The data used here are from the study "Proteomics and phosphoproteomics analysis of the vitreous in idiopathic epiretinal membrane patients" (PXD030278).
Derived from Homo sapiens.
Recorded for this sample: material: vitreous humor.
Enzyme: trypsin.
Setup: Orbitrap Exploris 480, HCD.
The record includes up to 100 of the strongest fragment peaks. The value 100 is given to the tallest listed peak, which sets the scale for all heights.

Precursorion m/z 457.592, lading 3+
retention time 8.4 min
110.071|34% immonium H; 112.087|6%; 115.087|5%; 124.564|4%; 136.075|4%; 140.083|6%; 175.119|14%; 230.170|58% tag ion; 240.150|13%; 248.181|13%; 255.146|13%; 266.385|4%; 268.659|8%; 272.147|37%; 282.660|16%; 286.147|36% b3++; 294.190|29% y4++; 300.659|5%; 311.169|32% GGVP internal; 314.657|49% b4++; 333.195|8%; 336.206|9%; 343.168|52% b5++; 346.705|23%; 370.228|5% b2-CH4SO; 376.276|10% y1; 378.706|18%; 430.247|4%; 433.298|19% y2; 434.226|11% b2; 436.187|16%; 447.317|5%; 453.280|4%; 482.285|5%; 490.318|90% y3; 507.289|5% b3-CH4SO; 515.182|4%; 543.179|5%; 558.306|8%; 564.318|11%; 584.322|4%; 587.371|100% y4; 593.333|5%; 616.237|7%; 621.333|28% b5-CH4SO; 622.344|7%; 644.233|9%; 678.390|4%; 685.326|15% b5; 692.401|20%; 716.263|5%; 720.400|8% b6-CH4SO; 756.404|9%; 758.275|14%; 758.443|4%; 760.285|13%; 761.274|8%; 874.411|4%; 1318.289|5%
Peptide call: [+229.1629]-GM[+15.9949]HGGVPGGK[+229.1629]
Posterior probability: 99%
Molecular formula: C53[13C]8H101N15[15N]2O16S | Theoretical neutral mass: 1369.7542 Da | Bonds covered: 8 of 9 | Source protein: Extracellular glycoprotein lacritin (LACRT, Q9GZZ8) | Location: 105-114 | Taxon: Homo sapiens | Measured neutral mass: 1369.754 Da